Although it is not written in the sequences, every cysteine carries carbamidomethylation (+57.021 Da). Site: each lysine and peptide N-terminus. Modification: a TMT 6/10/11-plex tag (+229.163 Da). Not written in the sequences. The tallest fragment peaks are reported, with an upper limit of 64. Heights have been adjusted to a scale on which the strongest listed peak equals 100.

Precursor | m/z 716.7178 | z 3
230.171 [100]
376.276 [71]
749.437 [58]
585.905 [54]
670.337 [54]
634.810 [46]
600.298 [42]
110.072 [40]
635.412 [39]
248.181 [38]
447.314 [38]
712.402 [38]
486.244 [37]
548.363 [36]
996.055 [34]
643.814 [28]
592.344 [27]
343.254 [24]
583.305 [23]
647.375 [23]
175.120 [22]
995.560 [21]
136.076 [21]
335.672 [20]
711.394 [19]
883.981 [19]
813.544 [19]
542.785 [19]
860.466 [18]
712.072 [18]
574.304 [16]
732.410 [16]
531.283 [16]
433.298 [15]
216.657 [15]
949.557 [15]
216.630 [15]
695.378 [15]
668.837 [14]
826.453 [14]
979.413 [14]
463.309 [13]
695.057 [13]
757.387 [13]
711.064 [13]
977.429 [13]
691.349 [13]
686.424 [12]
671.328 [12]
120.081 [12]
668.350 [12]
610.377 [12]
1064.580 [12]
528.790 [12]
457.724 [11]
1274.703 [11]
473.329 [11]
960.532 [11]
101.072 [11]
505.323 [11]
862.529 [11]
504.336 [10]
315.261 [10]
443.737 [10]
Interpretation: ESHSPFGLDSLNSTAK
Chance of being right: 0.99
Mods: only the fixed ones; Molecular formula: C88[13C]8H152N22[15N]2O31; Calculated mass: 2147.1264 Da; Error: +2.4 ppm; Bond coverage: 10 of 15; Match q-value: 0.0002; Species: Rattus norvegicus; Observed mass: 2147.132 Da
Fragment matches:
376.276	y1
447.314	y2
548.363	y3
749.437	y5
862.529	y6
949.557	y7
1064.580	y8
583.305	b3
670.337	b4
335.672	b4(2+)
486.244	b7(2+)
542.785	b8(2+)
600.298	b9(2+)
643.814	b10(2+)
732.410	y5-NH3
634.810	b10-H2O(2+)
691.349	b11-H2O(2+)
110.072	imm H
120.081	imm F
230.171	cleaved tag

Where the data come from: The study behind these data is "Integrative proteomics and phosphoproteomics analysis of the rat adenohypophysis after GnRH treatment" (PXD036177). Material from Rattus norvegicus was analysed. The study asks how gonadotropin-releasing hormone (GnRH) stimulation changes protein abundance and protein phosphorylation in the rat adenohypophysis, in relation to FSH synthesis and secretion. Male rats received a GnRH analog (gonadorelin) or served as negative controls, three pooled replicates per group. Samples were TMT-labelled, combined, fractionated by high-pH HPLC and analysed for the proteome and an IMAC-enriched phosphoproteome. Sample details: material: adenohypophysis; multiplexed conditions: negative control and GnRH (gonadorelin) treated. Peptides were generated by digestion with trypsin. The spectra come from Q Exactive HF, and fragmentation was by HCD.